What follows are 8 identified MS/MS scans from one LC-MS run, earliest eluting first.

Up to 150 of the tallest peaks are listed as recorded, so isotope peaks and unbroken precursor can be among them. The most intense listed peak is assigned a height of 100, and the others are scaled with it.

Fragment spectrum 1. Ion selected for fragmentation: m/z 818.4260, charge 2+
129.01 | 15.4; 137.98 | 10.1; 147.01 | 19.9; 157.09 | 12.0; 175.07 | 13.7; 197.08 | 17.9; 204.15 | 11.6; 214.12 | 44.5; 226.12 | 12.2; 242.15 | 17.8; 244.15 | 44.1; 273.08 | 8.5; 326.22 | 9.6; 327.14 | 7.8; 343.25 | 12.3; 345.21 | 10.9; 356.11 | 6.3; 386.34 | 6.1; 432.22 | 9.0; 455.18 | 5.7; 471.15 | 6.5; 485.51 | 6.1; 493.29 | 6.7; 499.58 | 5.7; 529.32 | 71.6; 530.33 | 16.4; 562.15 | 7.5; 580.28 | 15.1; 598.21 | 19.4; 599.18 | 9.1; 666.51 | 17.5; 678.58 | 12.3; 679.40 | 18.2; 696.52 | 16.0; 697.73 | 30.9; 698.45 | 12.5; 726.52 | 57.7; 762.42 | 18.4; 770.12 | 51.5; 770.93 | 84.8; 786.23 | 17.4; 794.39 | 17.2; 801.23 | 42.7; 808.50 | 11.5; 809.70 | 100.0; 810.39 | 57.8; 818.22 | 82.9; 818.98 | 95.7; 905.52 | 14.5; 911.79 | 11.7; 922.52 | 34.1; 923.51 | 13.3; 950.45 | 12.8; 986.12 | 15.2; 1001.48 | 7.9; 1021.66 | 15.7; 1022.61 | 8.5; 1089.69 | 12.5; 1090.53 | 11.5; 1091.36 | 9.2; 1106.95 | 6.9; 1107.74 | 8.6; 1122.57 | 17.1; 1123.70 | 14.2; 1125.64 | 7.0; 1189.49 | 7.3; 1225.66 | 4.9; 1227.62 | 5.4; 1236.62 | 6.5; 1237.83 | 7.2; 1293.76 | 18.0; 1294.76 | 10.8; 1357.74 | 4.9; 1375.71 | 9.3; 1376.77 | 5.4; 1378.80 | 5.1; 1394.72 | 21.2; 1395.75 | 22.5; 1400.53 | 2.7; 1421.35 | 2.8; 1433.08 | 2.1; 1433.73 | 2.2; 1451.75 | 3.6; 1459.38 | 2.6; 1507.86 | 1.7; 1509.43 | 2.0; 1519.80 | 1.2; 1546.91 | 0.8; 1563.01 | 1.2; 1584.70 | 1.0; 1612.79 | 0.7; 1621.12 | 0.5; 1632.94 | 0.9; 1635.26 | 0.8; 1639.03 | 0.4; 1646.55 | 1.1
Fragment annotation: y(1) 147.01; y(2) 244.15; y(3) 345.21; y(4) 432.22; y(5) 529.32; y(6) 666.51; y(7) 794.39; y(8) 922.52; y(9) 1021.66; y(10) 1122.57; y(11) 1236.62; y(12) 1293.76; y(13) 1394.72; y(13)++ 697.73; b(2) 242.15; b(3) 343.25; y(2)-H2O 226.12; y(8)-NH3 905.52; b(3)-NH3 326.22; b(6)-NH3 598.21; b(13)-NH3 1375.71; a(2) 214.12; precursor-H2O++ 809.70; precursor-NH3++ 810.39; y(5) iso1 530.33; b(6)-NH3 iso1 599.18; y(8) iso1 923.51; y(9) iso1 1022.61; y(10) iso1 1123.70; y(12) iso1 1294.76; y(13) iso1 1395.75
Sequences that fit: {"QLTGNTVQQHPSTPK": "99%"}

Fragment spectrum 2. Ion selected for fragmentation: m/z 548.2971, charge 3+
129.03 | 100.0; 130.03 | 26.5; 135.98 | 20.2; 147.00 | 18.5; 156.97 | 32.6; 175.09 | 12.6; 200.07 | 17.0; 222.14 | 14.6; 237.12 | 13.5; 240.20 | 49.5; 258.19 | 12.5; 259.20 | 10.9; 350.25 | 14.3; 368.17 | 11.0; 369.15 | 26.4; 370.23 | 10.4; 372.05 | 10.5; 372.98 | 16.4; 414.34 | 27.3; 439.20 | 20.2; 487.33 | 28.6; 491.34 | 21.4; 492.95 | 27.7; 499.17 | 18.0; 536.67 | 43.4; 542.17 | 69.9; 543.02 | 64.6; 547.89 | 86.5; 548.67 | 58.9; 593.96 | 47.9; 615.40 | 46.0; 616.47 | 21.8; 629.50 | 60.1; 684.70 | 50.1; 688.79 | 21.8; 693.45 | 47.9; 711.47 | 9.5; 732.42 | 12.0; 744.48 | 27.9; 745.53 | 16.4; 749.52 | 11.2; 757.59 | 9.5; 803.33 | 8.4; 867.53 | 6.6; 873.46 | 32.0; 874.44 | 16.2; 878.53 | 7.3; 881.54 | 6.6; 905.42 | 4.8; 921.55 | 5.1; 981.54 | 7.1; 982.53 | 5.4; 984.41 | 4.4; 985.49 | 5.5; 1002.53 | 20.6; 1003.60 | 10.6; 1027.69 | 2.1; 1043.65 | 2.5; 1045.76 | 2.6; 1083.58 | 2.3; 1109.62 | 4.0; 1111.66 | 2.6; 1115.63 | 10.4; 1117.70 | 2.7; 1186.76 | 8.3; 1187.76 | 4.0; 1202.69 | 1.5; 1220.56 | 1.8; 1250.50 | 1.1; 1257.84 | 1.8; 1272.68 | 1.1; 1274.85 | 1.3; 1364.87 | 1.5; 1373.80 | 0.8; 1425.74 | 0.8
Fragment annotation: y(1) 147.00; y(4) 487.33; y(5) 615.40; y(6) 744.48; y(7) 873.46; y(8) 1002.53; y(9) 1115.63; y(10) 1186.76; y(10)++ 593.96; y(11)++ 629.50; y(12)++ 693.45; y(13)++ 757.59; b(2) 258.19; y(1)-H2O 129.03; y(8)-NH3 985.49; y(8)-H2O++ 492.95; b(2)-H2O 240.20; b(3)-H2O 368.17; b(3)-NH3 369.15; b(4)-H2O 439.20; b(8)-H2O 881.54; y(6)++ or y(9)+++ 372.98; precursor-H2O+++ 542.17; y(5) iso1 616.47; y(6) iso1 745.53; y(7) iso1 874.44; y(8) iso1 1003.60; y(10) iso1 1187.76
Sequences that fit: {"EKQAALEEEQARLK": "99%"}

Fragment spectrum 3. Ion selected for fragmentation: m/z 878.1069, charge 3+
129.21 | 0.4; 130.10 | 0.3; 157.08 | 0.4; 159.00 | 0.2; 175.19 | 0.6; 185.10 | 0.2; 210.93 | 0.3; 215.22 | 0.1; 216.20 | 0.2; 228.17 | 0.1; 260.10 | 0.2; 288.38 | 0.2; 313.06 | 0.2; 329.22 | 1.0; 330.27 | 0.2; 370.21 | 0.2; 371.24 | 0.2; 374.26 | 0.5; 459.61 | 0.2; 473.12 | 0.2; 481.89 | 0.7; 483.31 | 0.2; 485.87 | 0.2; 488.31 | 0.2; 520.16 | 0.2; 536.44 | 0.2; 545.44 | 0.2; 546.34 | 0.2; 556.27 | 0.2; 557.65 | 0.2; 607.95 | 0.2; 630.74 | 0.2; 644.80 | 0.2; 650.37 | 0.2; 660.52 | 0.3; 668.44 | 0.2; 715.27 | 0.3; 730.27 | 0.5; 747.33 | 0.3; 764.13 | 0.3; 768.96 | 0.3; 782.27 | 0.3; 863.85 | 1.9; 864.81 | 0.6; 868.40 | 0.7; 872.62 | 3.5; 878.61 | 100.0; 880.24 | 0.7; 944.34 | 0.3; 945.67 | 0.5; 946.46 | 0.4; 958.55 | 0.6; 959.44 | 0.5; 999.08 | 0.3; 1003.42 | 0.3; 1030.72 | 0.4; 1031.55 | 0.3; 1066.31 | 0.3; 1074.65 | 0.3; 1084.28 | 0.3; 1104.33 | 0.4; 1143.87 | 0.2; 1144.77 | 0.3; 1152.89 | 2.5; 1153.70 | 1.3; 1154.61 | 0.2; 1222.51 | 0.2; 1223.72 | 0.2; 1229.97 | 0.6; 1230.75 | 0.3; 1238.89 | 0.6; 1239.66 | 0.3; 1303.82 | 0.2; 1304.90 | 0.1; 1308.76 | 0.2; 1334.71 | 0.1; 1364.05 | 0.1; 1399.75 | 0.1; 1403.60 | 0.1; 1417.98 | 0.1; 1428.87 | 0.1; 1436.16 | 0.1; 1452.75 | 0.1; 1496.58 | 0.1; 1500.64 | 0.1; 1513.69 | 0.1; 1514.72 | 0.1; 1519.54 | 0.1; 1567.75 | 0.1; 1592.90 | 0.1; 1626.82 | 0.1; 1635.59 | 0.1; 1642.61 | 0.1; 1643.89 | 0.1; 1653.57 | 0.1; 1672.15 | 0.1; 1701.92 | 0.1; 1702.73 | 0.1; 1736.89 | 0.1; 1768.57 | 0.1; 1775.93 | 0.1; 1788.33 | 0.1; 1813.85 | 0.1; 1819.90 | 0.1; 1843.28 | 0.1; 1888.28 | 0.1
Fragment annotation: y(1) 175.19; y(4)++ 260.10; y(5) 650.37; y(6) 747.33; y(6)++ 374.26; y(8)++ 481.89; y(9)++ 546.34; y(17)++ 945.67; y(18)+++ 668.44; y(19)++ 1030.72; y(20)++ 1104.33; y(21)++ 1152.89; y(21)+++ 768.96; b(3) 329.22; b(9) 958.55; b(14) 1428.87; b(14)++ 715.27; b(23)++ 1229.97; y(1)-H2O 157.08; y(3)-H2O 370.21; y(9)-NH3 1074.65; b(5)-NH3 556.27; a(5) 545.44
Sequences that fit: {"TARPFGIQSPGTSQIEQSPMMGRR": "99%"}

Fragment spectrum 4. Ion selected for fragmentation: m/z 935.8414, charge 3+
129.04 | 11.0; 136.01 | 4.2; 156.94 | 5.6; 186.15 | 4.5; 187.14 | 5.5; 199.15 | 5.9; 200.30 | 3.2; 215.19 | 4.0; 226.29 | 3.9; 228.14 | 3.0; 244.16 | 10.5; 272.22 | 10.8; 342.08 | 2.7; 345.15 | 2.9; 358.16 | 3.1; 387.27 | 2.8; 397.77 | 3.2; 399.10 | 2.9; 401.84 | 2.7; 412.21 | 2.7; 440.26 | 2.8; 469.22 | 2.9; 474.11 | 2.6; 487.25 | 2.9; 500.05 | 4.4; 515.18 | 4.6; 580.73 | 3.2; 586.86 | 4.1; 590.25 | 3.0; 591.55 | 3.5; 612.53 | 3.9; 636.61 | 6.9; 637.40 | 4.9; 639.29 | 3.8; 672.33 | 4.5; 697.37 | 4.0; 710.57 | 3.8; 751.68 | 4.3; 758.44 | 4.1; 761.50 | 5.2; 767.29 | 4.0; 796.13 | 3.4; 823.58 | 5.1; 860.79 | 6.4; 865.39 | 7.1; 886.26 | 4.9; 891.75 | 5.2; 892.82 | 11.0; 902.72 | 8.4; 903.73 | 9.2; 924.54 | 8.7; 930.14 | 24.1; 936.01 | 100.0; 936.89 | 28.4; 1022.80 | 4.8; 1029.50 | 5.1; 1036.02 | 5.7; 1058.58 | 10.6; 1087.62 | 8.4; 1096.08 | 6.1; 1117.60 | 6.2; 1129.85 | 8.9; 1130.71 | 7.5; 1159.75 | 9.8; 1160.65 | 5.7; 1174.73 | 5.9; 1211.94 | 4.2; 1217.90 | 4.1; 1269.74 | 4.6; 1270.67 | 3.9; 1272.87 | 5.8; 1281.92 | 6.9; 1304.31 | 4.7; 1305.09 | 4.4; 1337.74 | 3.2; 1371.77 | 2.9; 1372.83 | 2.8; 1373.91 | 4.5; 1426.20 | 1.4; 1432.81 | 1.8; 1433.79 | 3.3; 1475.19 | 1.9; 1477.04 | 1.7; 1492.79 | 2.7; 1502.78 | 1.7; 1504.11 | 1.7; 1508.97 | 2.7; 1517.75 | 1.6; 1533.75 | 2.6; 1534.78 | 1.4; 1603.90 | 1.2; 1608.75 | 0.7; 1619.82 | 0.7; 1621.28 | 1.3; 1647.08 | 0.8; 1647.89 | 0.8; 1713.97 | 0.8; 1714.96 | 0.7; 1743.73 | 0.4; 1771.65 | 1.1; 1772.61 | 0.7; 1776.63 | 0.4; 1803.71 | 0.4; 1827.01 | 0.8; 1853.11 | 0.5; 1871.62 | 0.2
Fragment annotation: y(2) 244.16; y(11) 1058.58; y(12) 1159.75; y(13) 1272.87; y(14) 1373.91; y(16)++ 751.68; b(5) 469.22; b(11) 1029.50; b(16) 1432.81; b(17) 1533.75; b(18) 1647.08; y(1)-H2O 129.04; b(17)-H2O++ 758.44; precursor-H2O+++ 930.14; y(12) iso1 1160.65; b(17) iso1 1534.78; b(18) iso1 1647.89
Sequences that fit: {"KPSGVGASTMITSSGATITSGSATLGKIPK": "90%"}

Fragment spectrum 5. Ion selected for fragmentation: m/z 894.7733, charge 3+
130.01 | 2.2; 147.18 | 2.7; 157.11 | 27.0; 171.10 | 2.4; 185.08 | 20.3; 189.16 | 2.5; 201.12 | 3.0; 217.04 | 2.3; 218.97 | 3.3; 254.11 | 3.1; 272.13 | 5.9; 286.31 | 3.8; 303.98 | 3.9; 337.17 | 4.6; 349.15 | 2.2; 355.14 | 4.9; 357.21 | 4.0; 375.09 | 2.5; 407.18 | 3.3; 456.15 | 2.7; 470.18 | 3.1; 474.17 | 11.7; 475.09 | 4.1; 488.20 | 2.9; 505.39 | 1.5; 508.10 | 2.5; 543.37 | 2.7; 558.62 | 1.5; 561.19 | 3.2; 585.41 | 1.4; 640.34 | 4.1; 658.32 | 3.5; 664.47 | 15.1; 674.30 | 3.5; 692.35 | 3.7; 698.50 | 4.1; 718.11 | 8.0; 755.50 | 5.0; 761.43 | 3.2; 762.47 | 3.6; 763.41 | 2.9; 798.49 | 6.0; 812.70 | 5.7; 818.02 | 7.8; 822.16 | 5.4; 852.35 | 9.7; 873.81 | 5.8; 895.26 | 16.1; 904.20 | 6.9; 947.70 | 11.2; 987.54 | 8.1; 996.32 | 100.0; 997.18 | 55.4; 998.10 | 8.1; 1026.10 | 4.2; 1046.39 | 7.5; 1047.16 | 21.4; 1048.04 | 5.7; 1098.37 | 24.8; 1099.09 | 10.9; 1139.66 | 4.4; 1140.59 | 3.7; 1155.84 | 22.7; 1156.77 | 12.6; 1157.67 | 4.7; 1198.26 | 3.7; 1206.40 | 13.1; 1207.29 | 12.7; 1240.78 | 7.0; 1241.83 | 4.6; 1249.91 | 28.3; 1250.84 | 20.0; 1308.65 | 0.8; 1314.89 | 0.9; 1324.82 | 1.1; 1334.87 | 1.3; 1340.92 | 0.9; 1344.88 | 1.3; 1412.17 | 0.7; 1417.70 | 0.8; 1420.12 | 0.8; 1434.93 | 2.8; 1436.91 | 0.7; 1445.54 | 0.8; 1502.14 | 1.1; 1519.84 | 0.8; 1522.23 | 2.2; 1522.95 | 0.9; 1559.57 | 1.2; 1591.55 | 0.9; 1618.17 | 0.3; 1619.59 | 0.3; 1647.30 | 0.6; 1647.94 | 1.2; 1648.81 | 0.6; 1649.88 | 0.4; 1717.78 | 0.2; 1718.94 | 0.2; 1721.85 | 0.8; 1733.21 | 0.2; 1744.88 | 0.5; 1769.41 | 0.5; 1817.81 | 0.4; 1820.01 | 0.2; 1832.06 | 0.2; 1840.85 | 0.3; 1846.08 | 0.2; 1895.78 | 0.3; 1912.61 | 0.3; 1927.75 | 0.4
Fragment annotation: y(1) 147.18; y(3)++ 189.16; y(4) 474.17; y(5) 561.19; y(6) 658.32; y(7) 755.50; y(8) 852.35; y(13)++ 718.11; y(14)++ 761.43; y(14)+++ 508.10; y(15)++ 818.02; y(17)++ 904.20; y(18)++ 947.70; y(19)++ 996.32; y(20)++ 1046.39; y(21)++ 1098.37; y(22)++ 1155.84; y(23)++ 1206.40; y(24)++ 1249.91; b(2) 185.08; b(3) 272.13; b(5) 488.20; b(7) 692.35; y(1)-NH3 130.01; y(4)-H2O 456.15; y(6)-H2O 640.34; b(3)-H2O 254.11; b(4)-H2O 355.14; b(5)-H2O 470.18; b(7)-H2O 674.30; a(2) 157.11; y(19)+++ or b(14)-H2O++ 664.47; y(4) iso1 475.09
Sequences that fit: {"ALSTDCTPSGDLSPLSREPPPSPMVK": "99%"}

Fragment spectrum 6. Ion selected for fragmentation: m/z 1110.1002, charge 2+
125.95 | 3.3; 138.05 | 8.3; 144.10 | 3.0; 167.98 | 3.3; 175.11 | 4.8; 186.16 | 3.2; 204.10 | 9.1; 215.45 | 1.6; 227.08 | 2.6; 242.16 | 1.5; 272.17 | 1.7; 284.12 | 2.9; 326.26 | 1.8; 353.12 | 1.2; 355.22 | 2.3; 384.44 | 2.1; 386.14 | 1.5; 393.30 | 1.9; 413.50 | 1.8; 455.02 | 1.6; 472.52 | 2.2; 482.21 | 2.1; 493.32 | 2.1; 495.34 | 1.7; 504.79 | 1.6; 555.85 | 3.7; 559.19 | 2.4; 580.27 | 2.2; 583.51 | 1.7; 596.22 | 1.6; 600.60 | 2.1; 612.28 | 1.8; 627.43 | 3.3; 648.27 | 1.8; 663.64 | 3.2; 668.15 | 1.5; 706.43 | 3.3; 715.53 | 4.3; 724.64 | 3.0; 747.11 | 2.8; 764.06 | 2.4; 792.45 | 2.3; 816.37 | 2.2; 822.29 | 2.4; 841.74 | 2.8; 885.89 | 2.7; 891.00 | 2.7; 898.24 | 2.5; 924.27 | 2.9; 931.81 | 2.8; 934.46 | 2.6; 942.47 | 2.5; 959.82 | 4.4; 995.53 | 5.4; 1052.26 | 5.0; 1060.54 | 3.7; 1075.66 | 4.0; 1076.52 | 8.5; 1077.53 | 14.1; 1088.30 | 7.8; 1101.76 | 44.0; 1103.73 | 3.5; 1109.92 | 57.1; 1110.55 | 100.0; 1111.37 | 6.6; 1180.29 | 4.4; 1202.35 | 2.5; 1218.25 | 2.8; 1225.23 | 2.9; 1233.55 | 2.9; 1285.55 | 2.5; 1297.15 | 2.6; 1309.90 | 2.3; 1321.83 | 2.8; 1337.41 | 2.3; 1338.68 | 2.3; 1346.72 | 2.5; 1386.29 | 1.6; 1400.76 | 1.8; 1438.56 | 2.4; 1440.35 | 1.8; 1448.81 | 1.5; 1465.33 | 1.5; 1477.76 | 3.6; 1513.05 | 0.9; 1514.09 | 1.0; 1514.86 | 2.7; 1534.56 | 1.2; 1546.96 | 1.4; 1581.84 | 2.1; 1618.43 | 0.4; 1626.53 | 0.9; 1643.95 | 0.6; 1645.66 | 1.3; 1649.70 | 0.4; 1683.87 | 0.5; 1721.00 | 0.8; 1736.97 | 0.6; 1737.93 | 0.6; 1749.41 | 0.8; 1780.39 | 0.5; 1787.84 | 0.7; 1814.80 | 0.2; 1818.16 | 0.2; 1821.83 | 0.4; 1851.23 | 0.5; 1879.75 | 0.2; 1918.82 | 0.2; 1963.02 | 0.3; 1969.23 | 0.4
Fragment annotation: y(1) 175.11; y(5) 559.19; y(6) 706.43; y(8) 934.46; y(19)++ 995.53; b(5) 580.27; b(13) 1285.55
Sequences that fit: {"QTPRPAVPGPVGQLDFSPVTR": "90%"}

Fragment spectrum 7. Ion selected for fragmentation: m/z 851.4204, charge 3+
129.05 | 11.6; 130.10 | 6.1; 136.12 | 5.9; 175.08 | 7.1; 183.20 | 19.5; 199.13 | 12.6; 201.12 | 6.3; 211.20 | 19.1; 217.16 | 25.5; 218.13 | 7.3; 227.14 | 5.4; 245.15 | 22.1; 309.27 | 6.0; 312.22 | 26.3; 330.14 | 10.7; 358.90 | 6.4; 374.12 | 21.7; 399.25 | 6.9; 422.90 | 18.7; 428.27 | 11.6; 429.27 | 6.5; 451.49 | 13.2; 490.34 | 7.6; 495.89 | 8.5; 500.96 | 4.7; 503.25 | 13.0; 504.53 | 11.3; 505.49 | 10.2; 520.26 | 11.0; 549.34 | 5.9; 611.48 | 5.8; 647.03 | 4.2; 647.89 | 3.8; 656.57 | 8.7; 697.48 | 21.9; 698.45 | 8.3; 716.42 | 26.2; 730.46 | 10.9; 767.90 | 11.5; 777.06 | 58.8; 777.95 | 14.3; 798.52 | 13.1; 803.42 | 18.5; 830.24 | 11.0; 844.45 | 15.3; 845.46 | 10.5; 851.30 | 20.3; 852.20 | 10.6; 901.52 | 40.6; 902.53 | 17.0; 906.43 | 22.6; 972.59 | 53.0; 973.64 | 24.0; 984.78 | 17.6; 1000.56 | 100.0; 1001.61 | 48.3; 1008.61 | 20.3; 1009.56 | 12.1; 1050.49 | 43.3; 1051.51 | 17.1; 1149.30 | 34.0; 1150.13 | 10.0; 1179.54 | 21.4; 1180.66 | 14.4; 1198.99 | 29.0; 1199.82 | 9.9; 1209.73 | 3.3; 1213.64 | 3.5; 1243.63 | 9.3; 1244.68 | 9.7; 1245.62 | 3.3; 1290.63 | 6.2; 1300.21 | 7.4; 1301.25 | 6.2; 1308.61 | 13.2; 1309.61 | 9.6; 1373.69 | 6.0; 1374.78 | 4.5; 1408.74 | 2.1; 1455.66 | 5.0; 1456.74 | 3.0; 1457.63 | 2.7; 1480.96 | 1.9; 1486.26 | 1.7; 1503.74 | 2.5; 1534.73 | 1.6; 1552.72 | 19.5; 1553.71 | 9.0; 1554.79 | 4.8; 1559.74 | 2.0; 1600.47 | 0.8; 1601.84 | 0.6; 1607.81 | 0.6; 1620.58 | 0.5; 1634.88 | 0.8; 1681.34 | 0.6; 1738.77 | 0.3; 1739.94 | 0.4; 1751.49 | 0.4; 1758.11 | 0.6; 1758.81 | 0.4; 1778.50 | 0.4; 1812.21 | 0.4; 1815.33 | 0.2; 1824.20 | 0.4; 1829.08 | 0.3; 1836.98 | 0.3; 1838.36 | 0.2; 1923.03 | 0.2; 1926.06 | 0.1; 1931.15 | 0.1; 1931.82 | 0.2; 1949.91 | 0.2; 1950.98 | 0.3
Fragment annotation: y(1) 175.08; y(4) 490.34; y(6) 716.42; y(6)++ 358.90; y(7) 803.42; y(8) 906.43; y(10) 1050.49; y(11) 1179.54; y(12) 1308.61; y(13) 1455.66; y(14) 1552.72; y(14)++ 777.06; y(23)++ 1198.99; b(4) 520.26; b(5)++ 309.27; b(6) 730.46; b(8) 844.45; b(8)++ 422.90; b(9) 901.52; b(9)++ 451.49; b(10) 1000.56; b(10)++ 500.96; b(11)++ 549.34; b(12) 1244.68; b(13) 1373.69; b(15) 1559.74; y(12)-H2O 1290.63; y(14)-H2O++ 767.90; b(4)-NH3 503.25; a(1) 129.05; a(10) 972.59; immonium Y 136.12; b(8) iso1 845.46; b(9) iso1 902.53; b(10) iso1 1001.61; y(10) iso1 1051.51; y(11) iso1 1180.66; b(12) iso1 1245.62; y(12) iso1 1309.61; b(13) iso1 1374.78; y(13) iso1 1456.74; y(14) iso1 1553.71
Sequences that fit: {"RLSYPLGGGVPFEEGSCSPETLTR": "99%"}

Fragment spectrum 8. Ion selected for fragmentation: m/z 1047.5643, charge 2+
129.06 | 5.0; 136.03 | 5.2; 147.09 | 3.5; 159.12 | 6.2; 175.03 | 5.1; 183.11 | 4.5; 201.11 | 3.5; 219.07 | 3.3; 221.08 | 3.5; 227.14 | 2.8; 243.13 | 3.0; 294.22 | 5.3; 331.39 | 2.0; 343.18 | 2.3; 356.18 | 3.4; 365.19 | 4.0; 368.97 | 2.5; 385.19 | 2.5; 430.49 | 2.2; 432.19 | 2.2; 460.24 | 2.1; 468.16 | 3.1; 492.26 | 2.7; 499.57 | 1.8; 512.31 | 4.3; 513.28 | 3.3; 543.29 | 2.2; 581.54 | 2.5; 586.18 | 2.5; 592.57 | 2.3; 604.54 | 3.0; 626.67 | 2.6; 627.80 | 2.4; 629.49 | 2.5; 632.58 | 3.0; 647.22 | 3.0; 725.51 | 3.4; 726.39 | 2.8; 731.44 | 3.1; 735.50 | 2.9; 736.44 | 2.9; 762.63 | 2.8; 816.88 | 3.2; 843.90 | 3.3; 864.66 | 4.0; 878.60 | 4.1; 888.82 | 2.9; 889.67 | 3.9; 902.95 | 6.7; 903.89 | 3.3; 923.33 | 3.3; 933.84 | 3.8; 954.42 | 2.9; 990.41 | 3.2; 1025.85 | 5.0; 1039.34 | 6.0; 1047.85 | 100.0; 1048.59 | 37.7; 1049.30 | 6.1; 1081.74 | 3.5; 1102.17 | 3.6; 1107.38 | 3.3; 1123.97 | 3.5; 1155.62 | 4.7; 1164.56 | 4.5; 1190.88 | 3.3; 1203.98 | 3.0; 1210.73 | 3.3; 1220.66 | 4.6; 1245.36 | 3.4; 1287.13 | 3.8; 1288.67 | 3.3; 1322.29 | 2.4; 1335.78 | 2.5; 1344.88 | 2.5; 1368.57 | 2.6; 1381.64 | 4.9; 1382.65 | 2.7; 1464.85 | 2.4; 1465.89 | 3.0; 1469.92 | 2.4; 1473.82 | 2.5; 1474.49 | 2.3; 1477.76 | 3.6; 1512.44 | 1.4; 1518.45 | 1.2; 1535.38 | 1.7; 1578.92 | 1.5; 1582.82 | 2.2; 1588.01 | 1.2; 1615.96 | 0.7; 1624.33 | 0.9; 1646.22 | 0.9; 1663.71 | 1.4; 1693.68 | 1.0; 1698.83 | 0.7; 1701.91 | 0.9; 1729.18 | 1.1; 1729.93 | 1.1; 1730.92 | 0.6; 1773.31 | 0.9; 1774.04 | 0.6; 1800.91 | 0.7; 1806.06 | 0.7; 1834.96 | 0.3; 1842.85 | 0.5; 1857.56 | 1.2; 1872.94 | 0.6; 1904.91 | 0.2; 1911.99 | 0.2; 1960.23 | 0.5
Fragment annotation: y(1) 147.09; y(2) 294.22; y(3) 365.19; y(4) 512.31; y(14)++ 725.51; y(15) 1578.92; b(15) 1469.92; b(16) 1582.82; b(17) 1729.93; b(18) 1800.91; y(1)-H2O 129.06; a(17) 1701.91; b(17) iso1 1730.92
Sequences that fit: {"TSTPEEAGVRGLLASLFAFK": "99%"}

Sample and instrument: Organism: Mus musculus. Sample conditions: strain: Swiss; material: brain synaptic membrane fraction; time: postnatal day 15. Protein cleavage by trypsin. MS instrument: Orbitrap Fusion | fragmentation: HCD. Low-resolution MS/MS; allow 0.5 m/z on fragment masses.